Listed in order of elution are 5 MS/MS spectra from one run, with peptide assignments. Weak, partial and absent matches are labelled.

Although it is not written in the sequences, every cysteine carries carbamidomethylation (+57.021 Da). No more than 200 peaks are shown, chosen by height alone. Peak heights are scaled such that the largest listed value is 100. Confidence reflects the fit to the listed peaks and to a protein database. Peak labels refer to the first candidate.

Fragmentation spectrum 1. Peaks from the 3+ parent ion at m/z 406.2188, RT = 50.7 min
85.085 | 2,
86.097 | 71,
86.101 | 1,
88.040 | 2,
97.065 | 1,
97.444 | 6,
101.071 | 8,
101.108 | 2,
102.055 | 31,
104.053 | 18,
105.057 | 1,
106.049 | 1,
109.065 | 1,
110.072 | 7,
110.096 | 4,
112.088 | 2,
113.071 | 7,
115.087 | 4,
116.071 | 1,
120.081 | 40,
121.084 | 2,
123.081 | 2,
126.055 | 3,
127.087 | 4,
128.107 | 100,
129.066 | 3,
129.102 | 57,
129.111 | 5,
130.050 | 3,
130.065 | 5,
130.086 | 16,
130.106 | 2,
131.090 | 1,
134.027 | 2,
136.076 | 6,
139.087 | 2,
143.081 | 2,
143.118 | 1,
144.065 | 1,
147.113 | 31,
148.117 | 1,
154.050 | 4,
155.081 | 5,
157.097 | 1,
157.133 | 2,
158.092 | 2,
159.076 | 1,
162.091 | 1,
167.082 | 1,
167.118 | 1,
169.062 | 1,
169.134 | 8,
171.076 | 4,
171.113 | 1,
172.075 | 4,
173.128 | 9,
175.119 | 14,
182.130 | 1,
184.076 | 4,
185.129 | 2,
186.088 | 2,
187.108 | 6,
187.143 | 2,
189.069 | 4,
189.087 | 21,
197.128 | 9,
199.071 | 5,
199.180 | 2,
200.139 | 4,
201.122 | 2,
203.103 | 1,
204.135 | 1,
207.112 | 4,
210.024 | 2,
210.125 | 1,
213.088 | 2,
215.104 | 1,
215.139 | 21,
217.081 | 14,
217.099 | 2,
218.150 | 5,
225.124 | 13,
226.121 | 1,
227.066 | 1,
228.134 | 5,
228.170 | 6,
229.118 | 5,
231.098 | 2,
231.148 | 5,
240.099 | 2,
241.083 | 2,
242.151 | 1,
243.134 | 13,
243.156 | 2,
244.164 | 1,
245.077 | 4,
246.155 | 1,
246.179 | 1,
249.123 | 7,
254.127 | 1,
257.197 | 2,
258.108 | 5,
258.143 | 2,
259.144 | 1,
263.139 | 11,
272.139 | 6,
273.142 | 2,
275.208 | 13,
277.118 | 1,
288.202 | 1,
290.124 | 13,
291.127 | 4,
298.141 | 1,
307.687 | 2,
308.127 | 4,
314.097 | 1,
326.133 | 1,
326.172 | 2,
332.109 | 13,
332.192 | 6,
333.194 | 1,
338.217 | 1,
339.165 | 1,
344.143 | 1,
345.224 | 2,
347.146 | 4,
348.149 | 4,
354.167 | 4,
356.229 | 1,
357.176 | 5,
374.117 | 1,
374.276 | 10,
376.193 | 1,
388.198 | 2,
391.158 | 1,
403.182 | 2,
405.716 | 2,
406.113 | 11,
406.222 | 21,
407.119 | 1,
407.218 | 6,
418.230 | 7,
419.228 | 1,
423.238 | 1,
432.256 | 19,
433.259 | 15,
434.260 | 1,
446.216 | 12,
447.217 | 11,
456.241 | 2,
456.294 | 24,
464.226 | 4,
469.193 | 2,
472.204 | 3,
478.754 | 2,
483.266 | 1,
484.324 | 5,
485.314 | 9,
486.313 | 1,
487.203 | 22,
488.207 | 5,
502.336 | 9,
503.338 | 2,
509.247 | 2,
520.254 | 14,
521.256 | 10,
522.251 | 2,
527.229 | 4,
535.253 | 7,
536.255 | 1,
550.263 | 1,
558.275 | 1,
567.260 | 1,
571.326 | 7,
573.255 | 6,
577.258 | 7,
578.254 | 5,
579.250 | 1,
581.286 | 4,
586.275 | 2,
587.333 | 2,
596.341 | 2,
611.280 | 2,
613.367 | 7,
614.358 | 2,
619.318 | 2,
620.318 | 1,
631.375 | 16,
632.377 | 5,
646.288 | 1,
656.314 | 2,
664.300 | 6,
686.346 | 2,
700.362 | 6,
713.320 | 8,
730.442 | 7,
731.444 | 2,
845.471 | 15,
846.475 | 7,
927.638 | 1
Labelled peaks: y1 = 147.113 | y2 = 275.208 | y3 = 374.276 | y4 = 502.336 | y5 = 631.375 | y6 = 730.442 | y7 = 845.471 | y7++ = 423.238 | b2 = 243.134 | b4 = 487.203 | b5 = 586.275 | y1-H2O = 129.102 | y1-NH3 = 130.086 | y2-H2O = 257.197 | y4-H2O = 484.324 | y4-NH3 = 485.314 | y4-NH3++ = 243.156 | y5-H2O = 613.367 | y5-NH3 = 614.358 | y8-H2O++ = 478.754 | b2-H2O = 225.124 | b3-H2O = 354.167 | b4-H2O = 469.193 | a1 = 128.107 | a2 = 215.139 | a5 = 558.275 | int. SED-H2O = 314.097 | int. EDV-H2O = 326.133 | int. SED = 332.109 | int. VEQ-H2O = 339.165 | int. EDV = 344.143 | int. QVK = 356.229 | int. VEQ = 357.176 | int. DVEQ = 472.204 | Imm-L/I = 86.097 | Imm-D = 88.040 | Imm-Q = 101.071 | Imm-K = 101.108 | Imm-E = 102.055 | a1 M+1 = 129.111 | y1-NH3 M+1 = 131.090 | y1 M+1 = 148.117 | y4-NH3 M+1 = 486.313 | b4 M+1 = 488.207 | y4 M+1 = 503.338 | y5 M+1 = 632.377 | y6 M+1 = 731.444 | y7 M+1 = 846.475
Best match: [Acetyl]-LSEDVEQVKK
ID confidence: 0.85
Other candidates: another sequence or form [0.15]
Residues whose order the peaks leave open: L1-S2

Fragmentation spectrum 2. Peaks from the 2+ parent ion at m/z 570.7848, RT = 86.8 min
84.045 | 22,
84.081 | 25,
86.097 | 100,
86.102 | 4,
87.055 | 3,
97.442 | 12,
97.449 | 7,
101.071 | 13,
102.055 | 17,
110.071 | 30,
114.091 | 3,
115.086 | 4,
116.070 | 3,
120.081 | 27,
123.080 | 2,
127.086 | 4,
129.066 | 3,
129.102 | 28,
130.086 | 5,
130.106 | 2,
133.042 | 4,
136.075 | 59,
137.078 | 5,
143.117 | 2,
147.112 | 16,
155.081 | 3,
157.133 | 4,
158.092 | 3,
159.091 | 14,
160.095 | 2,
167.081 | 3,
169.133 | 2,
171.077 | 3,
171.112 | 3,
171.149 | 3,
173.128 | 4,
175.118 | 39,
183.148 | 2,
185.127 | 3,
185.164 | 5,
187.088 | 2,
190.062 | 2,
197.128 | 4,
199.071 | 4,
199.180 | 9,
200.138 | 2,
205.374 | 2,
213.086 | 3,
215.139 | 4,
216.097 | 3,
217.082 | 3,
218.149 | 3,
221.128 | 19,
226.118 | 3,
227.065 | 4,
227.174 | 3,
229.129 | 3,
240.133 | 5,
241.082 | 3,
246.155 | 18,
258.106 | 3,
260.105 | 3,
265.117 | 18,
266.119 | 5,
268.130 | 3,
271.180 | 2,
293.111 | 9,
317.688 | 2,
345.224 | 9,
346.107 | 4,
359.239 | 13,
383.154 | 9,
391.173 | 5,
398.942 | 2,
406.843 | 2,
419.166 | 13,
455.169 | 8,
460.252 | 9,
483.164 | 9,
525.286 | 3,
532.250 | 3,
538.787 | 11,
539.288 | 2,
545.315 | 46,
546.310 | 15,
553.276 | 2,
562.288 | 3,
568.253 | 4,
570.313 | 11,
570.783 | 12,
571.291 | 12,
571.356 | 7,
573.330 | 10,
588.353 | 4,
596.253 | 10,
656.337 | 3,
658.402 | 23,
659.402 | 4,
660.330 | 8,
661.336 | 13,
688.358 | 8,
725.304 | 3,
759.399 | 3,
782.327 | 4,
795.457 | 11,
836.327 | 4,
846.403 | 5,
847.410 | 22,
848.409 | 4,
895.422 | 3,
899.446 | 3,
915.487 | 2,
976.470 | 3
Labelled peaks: y1 = 175.118 | y2 = 246.155 | y3 = 359.239 | y4 = 545.315 | y5 = 658.402 | y6 = 795.457 | b3 = 346.107 | b4 = 483.164 | b5 = 596.253 | b6 = 782.327 | y1-NH3 = 158.092 | y2-NH3 = 229.129 | b2-CH4SO = 167.081 | b4-CH4SO = 419.166 | b5-CH4SO = 532.250 | a4 = 455.169 | a5 = 568.253 | precursor-CH4SO++ = 538.787 | precursor++ = 570.783 | Imm-L/I = 86.097 | Imm-H = 110.071 | Imm-W = 159.091 | Imm-W M+1 = 160.095 | precursor-CH4SO++ M+1 = 539.288 | y5 M+1 = 659.402
Best match: [Delta:H(2)C(2)]-M[Oxidation]GDHLWIAR
ID confidence: 0.80
Other candidates: another sequence or form [0.20]

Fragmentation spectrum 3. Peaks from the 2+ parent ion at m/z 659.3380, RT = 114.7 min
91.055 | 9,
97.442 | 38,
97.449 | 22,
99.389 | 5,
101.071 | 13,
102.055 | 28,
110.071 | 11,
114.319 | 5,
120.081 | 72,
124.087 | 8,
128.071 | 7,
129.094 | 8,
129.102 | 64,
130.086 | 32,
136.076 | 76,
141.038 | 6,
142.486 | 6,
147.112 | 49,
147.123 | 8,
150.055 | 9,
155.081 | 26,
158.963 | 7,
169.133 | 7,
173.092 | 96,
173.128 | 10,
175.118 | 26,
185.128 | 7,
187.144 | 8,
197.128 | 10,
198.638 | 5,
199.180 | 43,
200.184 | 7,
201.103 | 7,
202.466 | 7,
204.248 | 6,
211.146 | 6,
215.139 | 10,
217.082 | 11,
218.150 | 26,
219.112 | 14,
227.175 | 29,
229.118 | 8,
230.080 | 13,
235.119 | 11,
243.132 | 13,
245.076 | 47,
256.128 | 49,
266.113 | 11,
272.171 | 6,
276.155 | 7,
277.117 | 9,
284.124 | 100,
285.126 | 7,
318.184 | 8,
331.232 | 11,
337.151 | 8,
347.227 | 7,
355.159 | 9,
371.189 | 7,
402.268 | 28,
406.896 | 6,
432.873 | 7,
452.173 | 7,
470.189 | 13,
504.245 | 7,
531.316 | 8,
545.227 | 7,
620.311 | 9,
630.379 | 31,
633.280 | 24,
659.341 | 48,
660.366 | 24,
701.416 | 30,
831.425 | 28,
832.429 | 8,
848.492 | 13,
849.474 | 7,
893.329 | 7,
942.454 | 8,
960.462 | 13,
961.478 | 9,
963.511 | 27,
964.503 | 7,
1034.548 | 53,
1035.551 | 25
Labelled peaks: y1 = 147.112 | y2 = 218.150 | y3 = 331.232 | y4 = 402.268 | y5 = 531.316 | y6 = 630.379 | y7 = 701.416 | y8 = 848.492 | y9 = 963.511 | y10 = 1034.548 | b2 = 284.124 | b3 = 355.159 | b4 = 470.189 | y1-H2O = 129.102 | y1-NH3 = 130.086 | b2-H2O = 266.113 | b3-H2O = 337.151 | b4-H2O = 452.173 | a1 = 128.071 | a2 = 256.128 | int. AVEA = 371.189 | Imm-Q = 101.071 | Imm-E = 102.055 | Imm-F = 120.081 | b2 M+1 = 285.126 | y10 M+1 = 1035.551
Best match: [Delta:H(2)C(2)]-EQADFAVEALAK
ID confidence: 0.85
Other candidates: another sequence or form [0.15]
Residues whose order the peaks leave open: E1-Q2

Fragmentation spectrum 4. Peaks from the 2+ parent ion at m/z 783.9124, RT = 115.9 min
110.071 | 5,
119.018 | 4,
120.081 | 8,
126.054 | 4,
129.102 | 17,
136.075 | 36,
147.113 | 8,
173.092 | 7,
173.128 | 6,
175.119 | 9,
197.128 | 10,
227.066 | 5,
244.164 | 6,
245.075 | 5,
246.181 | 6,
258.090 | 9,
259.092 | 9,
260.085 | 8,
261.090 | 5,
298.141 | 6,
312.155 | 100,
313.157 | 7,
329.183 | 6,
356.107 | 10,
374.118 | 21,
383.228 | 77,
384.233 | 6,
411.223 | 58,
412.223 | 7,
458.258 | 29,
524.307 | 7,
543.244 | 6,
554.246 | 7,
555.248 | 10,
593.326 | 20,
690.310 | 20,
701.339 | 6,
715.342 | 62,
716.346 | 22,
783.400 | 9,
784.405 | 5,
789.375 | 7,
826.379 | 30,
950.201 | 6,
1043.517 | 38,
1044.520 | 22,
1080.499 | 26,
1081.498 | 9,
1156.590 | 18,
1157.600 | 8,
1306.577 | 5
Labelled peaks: y1 = 147.113 | y2 = 246.181 | y4 = 458.258 | y6 = 715.342 | y9 = 1043.517 | y10 = 1156.590 | b2 = 197.128 | b3 = 312.155 | b4 = 411.223 | b5 = 524.307 | y1-H2O = 129.102 | y7-NH3 = 826.379 | b6-H2O = 593.326 | a4 = 383.228 | int. PC = 258.090 | int. SIQ = 329.183 | b3 M+1 = 313.157 | a4 M+1 = 384.233 | b4 M+1 = 412.223 | y6 M+1 = 716.346 | y9 M+1 = 1044.520 | y10 M+1 = 1157.600
Best match: [Delta:H(2)C(2)]-LGDVISIQPCPDVK
ID confidence: 0.85
Other candidates: another sequence or form [0.15]
Residues whose order the peaks leave open: L1-G2, S6-Q8, P9-C10, P11-D12

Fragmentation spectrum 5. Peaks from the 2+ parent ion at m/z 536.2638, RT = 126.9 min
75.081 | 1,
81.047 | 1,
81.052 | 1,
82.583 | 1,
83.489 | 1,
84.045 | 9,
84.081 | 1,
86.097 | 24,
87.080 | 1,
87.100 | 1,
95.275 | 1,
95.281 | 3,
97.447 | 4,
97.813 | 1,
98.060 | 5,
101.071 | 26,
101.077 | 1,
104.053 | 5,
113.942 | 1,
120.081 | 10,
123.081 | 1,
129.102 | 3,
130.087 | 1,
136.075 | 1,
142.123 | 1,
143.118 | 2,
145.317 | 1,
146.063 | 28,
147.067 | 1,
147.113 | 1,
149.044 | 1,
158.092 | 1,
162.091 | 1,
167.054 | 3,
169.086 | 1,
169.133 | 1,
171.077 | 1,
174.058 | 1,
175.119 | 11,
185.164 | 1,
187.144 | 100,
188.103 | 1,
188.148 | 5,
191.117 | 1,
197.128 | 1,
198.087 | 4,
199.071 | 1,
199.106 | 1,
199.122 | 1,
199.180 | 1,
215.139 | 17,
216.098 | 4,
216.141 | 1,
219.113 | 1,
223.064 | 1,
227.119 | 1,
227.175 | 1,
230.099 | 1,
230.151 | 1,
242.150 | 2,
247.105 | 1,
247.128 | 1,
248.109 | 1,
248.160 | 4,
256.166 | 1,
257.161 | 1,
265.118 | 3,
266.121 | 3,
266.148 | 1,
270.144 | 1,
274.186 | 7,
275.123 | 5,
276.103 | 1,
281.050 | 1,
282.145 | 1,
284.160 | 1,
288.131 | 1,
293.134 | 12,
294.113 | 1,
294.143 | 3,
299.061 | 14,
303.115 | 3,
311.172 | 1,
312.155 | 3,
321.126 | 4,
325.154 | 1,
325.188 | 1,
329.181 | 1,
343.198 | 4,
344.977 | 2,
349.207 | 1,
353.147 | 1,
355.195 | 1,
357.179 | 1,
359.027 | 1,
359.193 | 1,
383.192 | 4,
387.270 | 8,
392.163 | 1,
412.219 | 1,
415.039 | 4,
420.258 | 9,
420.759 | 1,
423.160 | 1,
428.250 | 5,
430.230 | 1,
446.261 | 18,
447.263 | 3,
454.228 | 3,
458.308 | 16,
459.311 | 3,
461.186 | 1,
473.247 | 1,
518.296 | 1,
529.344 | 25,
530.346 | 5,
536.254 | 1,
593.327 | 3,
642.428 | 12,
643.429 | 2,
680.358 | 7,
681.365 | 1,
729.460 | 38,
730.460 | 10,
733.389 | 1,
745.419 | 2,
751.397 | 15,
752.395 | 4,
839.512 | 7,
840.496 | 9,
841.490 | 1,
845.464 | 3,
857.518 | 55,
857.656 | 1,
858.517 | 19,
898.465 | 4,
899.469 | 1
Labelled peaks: y1 = 147.113 | y2 = 248.160 | y3 = 349.207 | y4 = 446.261 | y5 = 593.327 | y6 = 680.358 | y7 = 751.397 | y8 = 898.465 | b1 = 174.058 | b2 = 321.126 | b3 = 392.163 | y1-H2O = 129.102 | y1-NH3 = 130.087 | y2-H2O = 230.151 | y4-H2O = 428.250 | y7-H2O = 733.389 | b2-H2O = 303.115 | b4-H2O = 461.186 | a1 = 146.063 | a2 = 293.134 | Imm-K-NH3 = 84.081 | Imm-M = 104.053 | Imm-F = 120.081 | a1 M+1 = 147.067 | y4 M+1 = 447.263 | y6 M+1 = 681.365 | y7 M+1 = 752.395 | y8 M+1 = 899.469
Best match: [Delta:H(2)C(2)]-M[Oxidation]FASFPTTK
ID confidence: 0.75
Other candidates: another sequence or form [0.25]

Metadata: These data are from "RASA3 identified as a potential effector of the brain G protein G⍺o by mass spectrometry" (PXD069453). The sample originates from Mus musculus. The study asks whether activated Gαo directly binds effector proteins in the brain. Gαo complexes were immunopurified from mouse brain lysates pretreated with GDP or GTPγS, with control IgG immunoprecipitations as negative controls, in triplicate, and analysed by LC-MS/MS to find proteins enriched with active Gαo. Sample details: material: whole brain lysate immunoprecipitate; treatment: anti-Gαo IP, GTPγS; dose: 100 µM nucleotide; extract: gel plug in-gel tryptic digest. The digest was prepared with trypsin. Instrument = Q Exactive Plus; fragmentation = HCD.